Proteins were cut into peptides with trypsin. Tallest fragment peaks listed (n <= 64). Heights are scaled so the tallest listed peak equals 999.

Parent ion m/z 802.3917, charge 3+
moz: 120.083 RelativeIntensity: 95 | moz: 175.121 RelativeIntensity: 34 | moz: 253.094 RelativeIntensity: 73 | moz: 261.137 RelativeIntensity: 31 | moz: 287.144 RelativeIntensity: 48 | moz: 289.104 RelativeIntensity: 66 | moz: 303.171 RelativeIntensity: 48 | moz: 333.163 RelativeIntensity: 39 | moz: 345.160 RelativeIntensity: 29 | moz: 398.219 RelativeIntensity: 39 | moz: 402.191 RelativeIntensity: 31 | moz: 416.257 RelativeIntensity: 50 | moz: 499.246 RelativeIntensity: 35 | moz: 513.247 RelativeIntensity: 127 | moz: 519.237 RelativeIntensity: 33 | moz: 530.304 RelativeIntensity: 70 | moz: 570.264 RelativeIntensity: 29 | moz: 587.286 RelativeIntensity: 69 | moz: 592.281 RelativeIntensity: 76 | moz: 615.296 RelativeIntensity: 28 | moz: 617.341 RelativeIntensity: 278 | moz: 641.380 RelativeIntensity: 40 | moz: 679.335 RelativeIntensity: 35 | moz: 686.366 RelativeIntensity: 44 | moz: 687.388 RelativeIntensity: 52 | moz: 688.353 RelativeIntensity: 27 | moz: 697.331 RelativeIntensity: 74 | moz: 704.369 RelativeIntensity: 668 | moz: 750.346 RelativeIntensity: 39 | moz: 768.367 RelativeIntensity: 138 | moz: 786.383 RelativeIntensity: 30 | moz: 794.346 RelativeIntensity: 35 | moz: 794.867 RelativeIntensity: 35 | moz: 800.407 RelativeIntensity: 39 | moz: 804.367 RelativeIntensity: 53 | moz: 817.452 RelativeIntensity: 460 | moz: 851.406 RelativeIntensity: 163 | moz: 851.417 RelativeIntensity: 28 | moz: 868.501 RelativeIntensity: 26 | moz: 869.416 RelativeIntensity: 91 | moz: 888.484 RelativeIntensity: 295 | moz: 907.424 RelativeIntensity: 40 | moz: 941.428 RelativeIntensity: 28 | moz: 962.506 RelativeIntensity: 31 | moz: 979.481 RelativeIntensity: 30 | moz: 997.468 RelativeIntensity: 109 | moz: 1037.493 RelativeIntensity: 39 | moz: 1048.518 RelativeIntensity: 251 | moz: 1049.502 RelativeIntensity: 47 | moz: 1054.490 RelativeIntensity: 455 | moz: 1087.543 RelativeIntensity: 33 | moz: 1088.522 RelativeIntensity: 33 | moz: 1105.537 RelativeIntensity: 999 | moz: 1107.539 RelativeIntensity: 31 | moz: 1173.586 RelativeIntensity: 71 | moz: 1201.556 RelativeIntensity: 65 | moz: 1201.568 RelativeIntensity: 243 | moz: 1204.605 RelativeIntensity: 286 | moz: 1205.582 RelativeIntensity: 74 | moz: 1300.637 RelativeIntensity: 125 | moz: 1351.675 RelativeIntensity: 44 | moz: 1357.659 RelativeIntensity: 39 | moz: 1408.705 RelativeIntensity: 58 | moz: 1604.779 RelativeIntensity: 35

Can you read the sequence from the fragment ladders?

The uncharged mass of the precursor at m/z 802.3917 (3+) is 2404.153 Da.

y series, C-terminal end first, starting from the mass of water plus a proton (19.018):
y1 175.121: +156.103 = R
y3 416.257: +241.136 = maybe L/I + Q; order not shown
y4 530.304: +114.047 = N
y5 617.341: +87.037 = S
y6 704.369: +87.028 = S
y7 817.452: +113.083 = L/I
y8 888.484: +71.032 = A
y9 1048.518: +160.034 = C(+57.02)
y10 1105.537: +57.019 = G
y11 1204.605: +99.068 = V
y12 1351.675: +147.070 = F
y13 1408.705: +57.030 = G
Interval from the last y ion to the full peptide (MH+): 996.46 = a stretch that the mass alone does not identify

For the b series, read from the N-terminus and start from a proton (1.007):
b ion 398.219: +397.212 = a stretch that the mass alone does not identify
b ion 513.247: +115.028 = D
b ion 697.331: +184.084 = maybe P + S; order not shown
b ion 768.367: +71.036 = A
b ion 869.416: +101.049 = T
b ion 997.468: +128.052 = Q
b ion 1054.490: +57.022 = G
b ion 1201.568: +147.078 = F
b ion 1300.637: +99.069 = V
b ion 1357.659: +57.022 = G

What the steps support is <gap 397.212>D<gap 184.084>ATQGFVGC[Carbamidomethyl]ALSSN<gap 241.136>R; they leave the rest open. L is written for L/I.

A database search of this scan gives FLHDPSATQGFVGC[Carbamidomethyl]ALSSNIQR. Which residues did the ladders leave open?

397.212 = FLH (calculated 397.211)
184.084 = PS (calculated 184.085)
241.136 = IQ (calculated 241.143)
The peptide's calculated mass is 2404.159 Da.

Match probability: 99%
Fragment ions: 120.083 = F immonium | 175.121 = y1 | 253.094 = int HD | 345.160 = int C[Carbamidomethyl]AL | 398.219 = b3 | 416.257 = y3 | 499.246 = b9^2 | 513.247 = b4 | 519.237 = b10-NH3^2 | 530.304 = y4 | 592.281 = b5-H2O | 617.341 = y5 | 679.335 = b13^2 | 686.366 = y6-H2O | 697.331 = b6 | 704.369 = y6 | 750.346 = b7-H2O | 768.367 = b7 | 794.867 = b15^2 | 817.452 = y7 | 851.406 = b16^2 | 869.416 = b8 | 888.484 = y8 | 979.481 = b9-H2O | 997.468 = b9 | 1048.518 = y9 | 1054.490 = b10 | 1087.543 = y10-H2O | 1088.522 = y10-NH3 | 1105.537 = y10 | 1107.539 = b21-NH3^2 | 1201.568 = b11 | 1204.605 = y11 | 1300.637 = b12 | 1351.675 = y12 | 1357.659 = b13 | 1408.705 = y13